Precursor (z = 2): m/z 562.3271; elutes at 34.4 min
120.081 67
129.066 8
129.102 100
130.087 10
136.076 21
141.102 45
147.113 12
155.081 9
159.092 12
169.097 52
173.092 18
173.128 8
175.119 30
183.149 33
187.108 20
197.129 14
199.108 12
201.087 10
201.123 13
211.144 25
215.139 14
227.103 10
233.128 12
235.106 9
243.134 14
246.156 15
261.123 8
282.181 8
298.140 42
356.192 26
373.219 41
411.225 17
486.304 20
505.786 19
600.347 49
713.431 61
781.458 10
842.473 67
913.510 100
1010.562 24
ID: LPAELNLPTR
Probability correct: 0.99
Formula: C50H86N14O15
Theoretical neutral mass: 1122.6397 Da
Bonds covered: 8 of 9
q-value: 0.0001
Observed mass: 1122.640 Da
Specificity: one end was not made by the enzyme
Order not shown by the fragments: P8-T9
Fragment matches:
- internal PA-CO, 141.102
- internal PA, 169.097
- internal AE-CO, 173.092
- y1, 175.119
- a2, 183.149
- internal PT, 199.108
- internal AE, 201.087
- b2, 211.144
- internal EL-CO, 215.139
- internal EL, 243.134
- b3, 282.181
- internal PAE, 298.140
- y3-NH3, 356.192
- y3, 373.219
- b4, 411.225
- y4, 486.304
- y9++, 505.786
- y5, 600.347
- y6, 713.431
- y7, 842.473
- y8, 913.510
- y9, 1010.562

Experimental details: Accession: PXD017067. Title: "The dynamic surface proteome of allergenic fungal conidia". Experimental condition: organism: Alternaria alternata; material: resting conidia. Enzyme used for proteolysis: trypsin. Spectra from Q Exactive.